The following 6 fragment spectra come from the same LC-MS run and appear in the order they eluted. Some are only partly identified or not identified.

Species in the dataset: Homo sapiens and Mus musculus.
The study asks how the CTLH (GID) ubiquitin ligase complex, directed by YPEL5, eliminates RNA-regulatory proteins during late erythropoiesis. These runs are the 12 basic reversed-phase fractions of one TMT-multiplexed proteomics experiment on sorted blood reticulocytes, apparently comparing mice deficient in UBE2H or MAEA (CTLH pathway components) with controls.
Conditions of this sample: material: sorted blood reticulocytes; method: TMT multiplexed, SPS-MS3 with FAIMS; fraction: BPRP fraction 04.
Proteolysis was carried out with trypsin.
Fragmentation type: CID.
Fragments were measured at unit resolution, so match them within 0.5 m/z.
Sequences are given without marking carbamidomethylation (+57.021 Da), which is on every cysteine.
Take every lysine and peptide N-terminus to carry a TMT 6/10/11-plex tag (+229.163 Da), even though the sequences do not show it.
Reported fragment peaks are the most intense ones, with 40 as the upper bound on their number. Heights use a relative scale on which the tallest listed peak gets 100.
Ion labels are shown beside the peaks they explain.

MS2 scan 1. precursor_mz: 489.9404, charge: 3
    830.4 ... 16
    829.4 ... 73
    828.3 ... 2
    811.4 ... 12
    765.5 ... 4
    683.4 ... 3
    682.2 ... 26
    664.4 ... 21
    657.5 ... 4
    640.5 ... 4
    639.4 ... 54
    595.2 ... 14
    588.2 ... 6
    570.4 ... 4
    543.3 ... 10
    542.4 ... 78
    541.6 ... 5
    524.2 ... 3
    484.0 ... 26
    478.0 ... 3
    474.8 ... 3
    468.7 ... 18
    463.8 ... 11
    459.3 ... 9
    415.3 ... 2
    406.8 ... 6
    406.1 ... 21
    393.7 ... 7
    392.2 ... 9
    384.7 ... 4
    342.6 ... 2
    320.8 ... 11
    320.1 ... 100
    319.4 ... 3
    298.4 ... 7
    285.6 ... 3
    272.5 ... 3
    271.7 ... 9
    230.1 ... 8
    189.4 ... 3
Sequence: none found

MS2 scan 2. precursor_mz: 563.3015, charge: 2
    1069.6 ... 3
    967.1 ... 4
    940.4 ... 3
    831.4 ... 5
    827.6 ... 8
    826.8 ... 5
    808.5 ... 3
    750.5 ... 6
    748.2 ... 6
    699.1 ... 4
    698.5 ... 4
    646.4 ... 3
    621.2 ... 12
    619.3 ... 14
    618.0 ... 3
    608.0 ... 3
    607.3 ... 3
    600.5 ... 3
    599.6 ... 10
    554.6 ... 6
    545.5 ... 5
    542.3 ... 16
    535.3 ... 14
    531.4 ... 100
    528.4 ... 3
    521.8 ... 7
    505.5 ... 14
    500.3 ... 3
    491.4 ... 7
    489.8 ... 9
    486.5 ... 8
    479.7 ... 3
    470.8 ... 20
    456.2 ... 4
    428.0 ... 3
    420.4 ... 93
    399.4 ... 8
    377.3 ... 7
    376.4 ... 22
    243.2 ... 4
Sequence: unassigned

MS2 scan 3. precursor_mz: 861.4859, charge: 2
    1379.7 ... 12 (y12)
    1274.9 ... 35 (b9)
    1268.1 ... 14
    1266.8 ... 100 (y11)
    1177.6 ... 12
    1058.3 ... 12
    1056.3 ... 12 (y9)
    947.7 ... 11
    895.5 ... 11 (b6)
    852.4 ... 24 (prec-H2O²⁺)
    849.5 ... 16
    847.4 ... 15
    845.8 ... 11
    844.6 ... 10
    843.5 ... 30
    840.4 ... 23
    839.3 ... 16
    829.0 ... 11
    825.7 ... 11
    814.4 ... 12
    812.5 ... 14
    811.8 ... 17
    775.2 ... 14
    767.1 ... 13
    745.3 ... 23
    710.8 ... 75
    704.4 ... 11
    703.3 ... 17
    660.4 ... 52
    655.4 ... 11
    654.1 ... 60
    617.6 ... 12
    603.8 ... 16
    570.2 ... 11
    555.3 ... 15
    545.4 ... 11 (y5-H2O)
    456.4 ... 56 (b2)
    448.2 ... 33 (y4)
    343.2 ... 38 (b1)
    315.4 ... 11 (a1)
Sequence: LLPLTQYTDSSVR
ID confidence: secure, 99%
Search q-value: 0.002
From protein: Protein HGH1 homolog (Hgh1, Q8C3I8)

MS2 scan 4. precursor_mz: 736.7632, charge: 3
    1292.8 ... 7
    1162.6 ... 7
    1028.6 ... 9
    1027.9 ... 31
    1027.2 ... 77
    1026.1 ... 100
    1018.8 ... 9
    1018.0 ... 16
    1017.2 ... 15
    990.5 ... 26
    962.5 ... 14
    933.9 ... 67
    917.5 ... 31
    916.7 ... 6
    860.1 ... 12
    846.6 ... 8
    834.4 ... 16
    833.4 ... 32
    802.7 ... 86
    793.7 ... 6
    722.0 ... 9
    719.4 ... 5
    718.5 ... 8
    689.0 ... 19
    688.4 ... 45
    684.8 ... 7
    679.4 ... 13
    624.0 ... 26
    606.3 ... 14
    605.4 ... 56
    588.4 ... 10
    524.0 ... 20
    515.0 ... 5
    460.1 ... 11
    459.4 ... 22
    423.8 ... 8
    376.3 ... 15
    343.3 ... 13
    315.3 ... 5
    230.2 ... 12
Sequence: none found

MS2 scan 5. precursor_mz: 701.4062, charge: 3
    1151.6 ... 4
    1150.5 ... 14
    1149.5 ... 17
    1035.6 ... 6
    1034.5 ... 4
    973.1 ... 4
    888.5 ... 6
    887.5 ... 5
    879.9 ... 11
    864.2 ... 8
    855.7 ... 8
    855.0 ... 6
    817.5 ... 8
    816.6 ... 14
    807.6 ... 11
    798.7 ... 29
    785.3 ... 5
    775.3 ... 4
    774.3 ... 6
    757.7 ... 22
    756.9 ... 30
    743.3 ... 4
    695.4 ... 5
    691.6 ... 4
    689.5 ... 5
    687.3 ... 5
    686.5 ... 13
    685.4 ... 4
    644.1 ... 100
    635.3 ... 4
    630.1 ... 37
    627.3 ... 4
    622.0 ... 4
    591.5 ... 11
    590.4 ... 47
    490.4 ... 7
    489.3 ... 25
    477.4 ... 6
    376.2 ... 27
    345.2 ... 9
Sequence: no reliable match

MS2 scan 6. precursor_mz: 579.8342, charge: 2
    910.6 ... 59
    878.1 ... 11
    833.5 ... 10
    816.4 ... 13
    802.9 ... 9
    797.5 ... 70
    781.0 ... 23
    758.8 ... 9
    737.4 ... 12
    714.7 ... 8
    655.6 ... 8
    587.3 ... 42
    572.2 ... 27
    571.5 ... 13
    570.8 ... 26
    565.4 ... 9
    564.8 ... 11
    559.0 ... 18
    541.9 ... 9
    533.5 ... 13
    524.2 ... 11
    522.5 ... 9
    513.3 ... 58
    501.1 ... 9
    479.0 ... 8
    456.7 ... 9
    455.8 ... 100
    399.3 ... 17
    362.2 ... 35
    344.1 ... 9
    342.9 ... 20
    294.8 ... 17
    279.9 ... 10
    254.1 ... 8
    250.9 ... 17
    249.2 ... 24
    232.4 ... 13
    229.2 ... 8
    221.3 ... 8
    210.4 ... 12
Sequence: unassigned